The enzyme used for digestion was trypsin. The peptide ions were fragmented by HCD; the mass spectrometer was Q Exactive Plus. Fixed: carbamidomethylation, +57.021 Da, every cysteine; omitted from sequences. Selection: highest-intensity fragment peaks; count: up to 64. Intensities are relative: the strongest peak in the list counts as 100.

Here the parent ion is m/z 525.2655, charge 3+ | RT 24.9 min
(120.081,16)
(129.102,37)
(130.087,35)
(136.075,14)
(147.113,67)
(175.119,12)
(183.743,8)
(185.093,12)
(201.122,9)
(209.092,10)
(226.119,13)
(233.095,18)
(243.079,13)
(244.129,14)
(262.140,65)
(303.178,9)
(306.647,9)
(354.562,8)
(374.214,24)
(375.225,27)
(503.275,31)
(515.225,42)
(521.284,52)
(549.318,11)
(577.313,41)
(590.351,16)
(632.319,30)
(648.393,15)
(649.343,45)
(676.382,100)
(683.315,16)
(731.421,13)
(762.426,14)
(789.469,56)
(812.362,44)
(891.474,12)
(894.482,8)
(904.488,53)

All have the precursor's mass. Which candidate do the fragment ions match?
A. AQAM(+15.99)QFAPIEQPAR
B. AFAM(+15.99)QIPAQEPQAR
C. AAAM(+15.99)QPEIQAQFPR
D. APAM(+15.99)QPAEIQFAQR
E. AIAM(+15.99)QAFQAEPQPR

Option D.

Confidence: 0.98
Peak assignments: y1 at 175.119 | y2 at 303.178 | y3 at 374.214 | y4 at 521.284 | y5 at 649.343 | y6 at 762.426 | y7 at 891.474 | b5 at 515.225 | b7 at 683.315 | b8 at 812.362 | y4-H2O at 503.275 | y5-NH3 at 632.319 | Imm-F at 120.081